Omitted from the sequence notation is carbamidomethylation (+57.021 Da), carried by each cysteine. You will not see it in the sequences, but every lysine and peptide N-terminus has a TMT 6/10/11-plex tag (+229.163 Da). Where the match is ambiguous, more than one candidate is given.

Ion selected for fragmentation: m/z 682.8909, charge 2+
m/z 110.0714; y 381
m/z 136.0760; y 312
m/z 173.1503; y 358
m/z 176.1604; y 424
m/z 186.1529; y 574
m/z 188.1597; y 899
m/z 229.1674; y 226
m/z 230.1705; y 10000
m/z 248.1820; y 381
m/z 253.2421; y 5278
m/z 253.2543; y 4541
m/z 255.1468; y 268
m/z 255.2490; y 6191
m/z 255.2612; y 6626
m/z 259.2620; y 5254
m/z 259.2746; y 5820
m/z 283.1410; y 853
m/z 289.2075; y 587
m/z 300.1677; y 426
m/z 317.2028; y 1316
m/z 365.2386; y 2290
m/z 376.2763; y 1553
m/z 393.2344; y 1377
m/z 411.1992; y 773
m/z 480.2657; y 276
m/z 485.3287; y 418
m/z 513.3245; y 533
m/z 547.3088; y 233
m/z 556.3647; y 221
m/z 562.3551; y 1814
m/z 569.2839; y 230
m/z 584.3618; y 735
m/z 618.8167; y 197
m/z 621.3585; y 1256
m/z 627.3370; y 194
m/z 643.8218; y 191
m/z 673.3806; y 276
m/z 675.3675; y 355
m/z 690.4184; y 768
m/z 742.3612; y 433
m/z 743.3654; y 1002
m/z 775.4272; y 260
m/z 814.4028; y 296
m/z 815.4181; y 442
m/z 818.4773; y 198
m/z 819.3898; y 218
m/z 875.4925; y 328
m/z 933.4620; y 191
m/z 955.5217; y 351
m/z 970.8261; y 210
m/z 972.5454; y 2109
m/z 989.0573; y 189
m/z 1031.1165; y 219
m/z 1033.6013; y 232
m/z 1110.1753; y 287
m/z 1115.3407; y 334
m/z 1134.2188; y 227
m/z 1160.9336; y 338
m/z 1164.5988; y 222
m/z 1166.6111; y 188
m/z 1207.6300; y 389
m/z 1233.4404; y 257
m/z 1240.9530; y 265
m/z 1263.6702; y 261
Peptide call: YPGQQWK
Confidence in the match: near certain, 99%
PTMs: only the fixed ones | Molecular formula: C59[13C]8H99N13[15N]2O15 | Intensity explained: 30% | Cleavages seen: 6 of 6 | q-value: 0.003 | Source protein: Pyruvate dehydrogenase phosphatase regulatory subunit (MGAL_10B084078, A0A8B6DJK7) | Residues: 449-455
Peak assignments:
m/z 110.0714; y 381; ion none
m/z 136.0760; y 312; ion imm(Y)
m/z 173.1503; y 358; ion none
m/z 176.1604; y 424; ion none
m/z 186.1529; y 574; ion none
m/z 188.1597; y 899; ion none
m/z 229.1674; y 226; ion none
m/z 230.1705; y 10000; ion cleaved tag
m/z 248.1820; y 381; ion none
m/z 253.2421; y 5278; ion none
m/z 253.2543; y 4541; ion none
m/z 255.1468; y 268; ion none
m/z 255.2490; y 6191; ion none
m/z 255.2612; y 6626; ion none
m/z 259.2620; y 5254; ion none
m/z 259.2746; y 5820; ion none
m/z 283.1410; y 853; ion none
m/z 289.2075; y 587; ion none
m/z 300.1677; y 426; ion none
m/z 317.2028; y 1316; ion none
m/z 365.2386; y 2290; ion a1
m/z 376.2763; y 1553; ion y1
m/z 393.2344; y 1377; ion b1
m/z 411.1992; y 773; ion none
m/z 480.2657; y 276; ion none
m/z 485.3287; y 418; ion none
m/z 513.3245; y 533; ion none
m/z 547.3088; y 233; ion b3
m/z 556.3647; y 221; ion none
m/z 562.3551; y 1814; ion y2
m/z 569.2839; y 230; ion none
m/z 584.3618; y 735; ion none
m/z 618.8167; y 197; ion none
m/z 621.3585; y 1256; ion none
m/z 627.3370; y 194; ion none
m/z 643.8218; y 191; ion none
m/z 673.3806; y 276; ion y3-NH3
m/z 675.3675; y 355; ion b4
m/z 690.4184; y 768; ion y3
m/z 742.3612; y 433; ion none
m/z 743.3654; y 1002; ion none
m/z 775.4272; y 260; ion none
m/z 814.4028; y 296; ion none
m/z 815.4181; y 442; ion none
m/z 818.4773; y 198; ion y4
m/z 819.3898; y 218; ion none
m/z 875.4925; y 328; ion y5
m/z 933.4620; y 191; ion none
m/z 955.5217; y 351; ion y6-NH3
m/z 970.8261; y 210; ion none
m/z 972.5454; y 2109; ion y6
m/z 989.0573; y 189; ion none
m/z 1031.1165; y 219; ion none
m/z 1033.6013; y 232; ion none
m/z 1110.1753; y 287; ion none
m/z 1115.3407; y 334; ion none
m/z 1134.2188; y 227; ion none
m/z 1160.9336; y 338; ion none
m/z 1164.5988; y 222; ion none
m/z 1166.6111; y 188; ion none
m/z 1207.6300; y 389; ion none
m/z 1233.4404; y 257; ion none
m/z 1240.9530; y 265; ion none
m/z 1263.6702; y 261; ion none

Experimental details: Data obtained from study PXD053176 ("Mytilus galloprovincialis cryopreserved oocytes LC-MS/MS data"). The origin of the sample is Mytilus galloprovincialis. Experimental condition: material: oocytes; multiplexed conditions: seawater control, DMSO 1.5 M, ethylene glycol 1.5 M, each cryoprotectant with flash freezing or monitored slow freezing; fraction: 6. Proteolytic enzyme: trypsin. Data were collected on LTQ Orbitrap Elite.